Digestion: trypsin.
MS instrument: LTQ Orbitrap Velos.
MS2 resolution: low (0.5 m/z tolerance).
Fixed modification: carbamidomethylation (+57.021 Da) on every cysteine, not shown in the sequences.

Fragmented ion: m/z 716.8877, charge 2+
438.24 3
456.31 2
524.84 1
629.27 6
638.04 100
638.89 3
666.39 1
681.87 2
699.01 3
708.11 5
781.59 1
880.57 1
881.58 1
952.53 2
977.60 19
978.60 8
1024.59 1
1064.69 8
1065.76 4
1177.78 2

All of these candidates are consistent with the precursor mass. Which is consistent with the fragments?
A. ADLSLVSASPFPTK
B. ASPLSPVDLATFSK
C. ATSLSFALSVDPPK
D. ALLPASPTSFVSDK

Option: B; peptide: ASPLSPVDLATFSK. b and y ions matched: 0 for A, 8 for B, 2 for C and 2 for D.

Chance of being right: 99%
Peak labels:
638.04  y_12++
977.60  y_9+
978.60  y_9+ isotope
1064.69  y_10+
708.11  precursor-H2O++
1065.76  y_10+ isotope
438.24  b_5-H2O+
456.31  b_5+
666.39  y_6+